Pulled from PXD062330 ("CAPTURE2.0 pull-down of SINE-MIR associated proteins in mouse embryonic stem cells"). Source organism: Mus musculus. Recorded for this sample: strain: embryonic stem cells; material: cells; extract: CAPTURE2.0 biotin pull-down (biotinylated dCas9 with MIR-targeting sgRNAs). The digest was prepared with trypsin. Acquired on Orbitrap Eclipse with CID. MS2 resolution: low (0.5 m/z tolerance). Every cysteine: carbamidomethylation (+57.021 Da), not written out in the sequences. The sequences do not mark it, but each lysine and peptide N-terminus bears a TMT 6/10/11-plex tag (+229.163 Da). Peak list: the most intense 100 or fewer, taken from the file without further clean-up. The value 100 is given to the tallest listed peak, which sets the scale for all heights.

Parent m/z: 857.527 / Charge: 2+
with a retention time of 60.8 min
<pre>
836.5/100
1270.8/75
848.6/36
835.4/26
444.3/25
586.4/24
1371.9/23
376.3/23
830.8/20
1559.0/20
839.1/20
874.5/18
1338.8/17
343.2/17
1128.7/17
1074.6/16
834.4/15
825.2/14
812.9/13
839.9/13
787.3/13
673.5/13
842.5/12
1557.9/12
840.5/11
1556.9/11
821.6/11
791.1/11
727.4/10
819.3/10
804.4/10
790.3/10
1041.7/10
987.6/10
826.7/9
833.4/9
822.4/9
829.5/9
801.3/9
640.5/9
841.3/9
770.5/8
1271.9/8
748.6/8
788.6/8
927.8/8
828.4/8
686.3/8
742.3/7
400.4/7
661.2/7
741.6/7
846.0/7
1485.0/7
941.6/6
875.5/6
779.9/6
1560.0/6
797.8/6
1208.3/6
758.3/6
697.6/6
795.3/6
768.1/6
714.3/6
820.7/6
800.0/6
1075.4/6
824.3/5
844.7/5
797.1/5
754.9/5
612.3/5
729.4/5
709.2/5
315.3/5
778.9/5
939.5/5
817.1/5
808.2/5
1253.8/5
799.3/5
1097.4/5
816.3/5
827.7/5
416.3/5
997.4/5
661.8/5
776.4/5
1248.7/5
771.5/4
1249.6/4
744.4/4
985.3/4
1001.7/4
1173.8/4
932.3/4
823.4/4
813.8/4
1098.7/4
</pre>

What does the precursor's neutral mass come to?
Mass (neutral) 1713.039 Da, computed as (m/z − 1.00728) × 2.

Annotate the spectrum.
376.3	y1 +K
586.4	y3 +PI
673.5	y4 +S
874.5	y6 +SN
987.6	y7 +L
1074.6	y8 +S
1173.8	y9 +V
1270.8	y10 +P
1371.9	y11 +T
343.2	b1 +L
444.3	b2 +T
640.5	b4 +PV
727.4	b5 +S
840.5	b6 +L
1041.7	b8 +SN
1128.7	b9 +S
1338.8	b11 +PI
770.5	y5-NH3
1253.8	y10-NH3
315.3	a1
416.3	a2
848.6	precursor-H2O(2+)
771.5	y5-NH3 M+1
875.5	y6 M+1
1271.9	y10 M+1

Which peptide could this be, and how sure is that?
LTPVSLSNSPIK (99%)

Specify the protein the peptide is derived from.
Transcriptional regulator ATRX (Atrx, Q61687), residues 582 to 593.

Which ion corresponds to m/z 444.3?
m/z 444.3 corresponds to b2, i.e. the first 2 residues (LT), charge 1+.